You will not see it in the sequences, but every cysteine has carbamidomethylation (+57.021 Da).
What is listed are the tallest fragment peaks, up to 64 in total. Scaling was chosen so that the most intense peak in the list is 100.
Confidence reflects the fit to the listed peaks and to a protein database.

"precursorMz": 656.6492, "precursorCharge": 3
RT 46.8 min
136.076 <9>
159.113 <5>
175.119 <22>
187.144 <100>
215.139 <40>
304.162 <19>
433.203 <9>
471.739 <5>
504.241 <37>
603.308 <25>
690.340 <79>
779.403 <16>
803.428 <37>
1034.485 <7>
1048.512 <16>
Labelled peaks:
ion	m/z
y(1)	175.119
y(2)	304.162
y(3)	433.203
y(4)	504.241
y(5)	603.308
y(6)	690.340
y(7)	803.428
y(10)	1048.512
b(2)	215.139
b(11)	1034.485
a(2)	187.144
imm Y	136.076
Match: TIYDPTAGTGGMLSVAEER
Assignment confidence: very strong
Modifications: none; Calculated mass: 1966.9306 Da; Precursor mass error: -2.5 ppm; Cleavages seen: 10 of 18; Source protein: site-specific DNA-methyltransferase (adenine-specific) (CCNA_00656, A0A0H3C6A9); Precursor neutral mass: 1966.926 Da; Order taken from the database: T1-I2, Y3-T9

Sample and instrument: The sample derives from Caulobacter vibrioides. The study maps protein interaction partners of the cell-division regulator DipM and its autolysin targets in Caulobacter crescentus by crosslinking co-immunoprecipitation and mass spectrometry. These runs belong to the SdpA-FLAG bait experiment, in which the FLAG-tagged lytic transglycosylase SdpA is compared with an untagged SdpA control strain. Experimental condition: strain: NA1000 derivative; material: cells; extract: anti-FLAG co-immunoprecipitation after formaldehyde crosslinking. The protease used was trypsin. Data were collected with HCD fragmentation on Q Exactive Plus.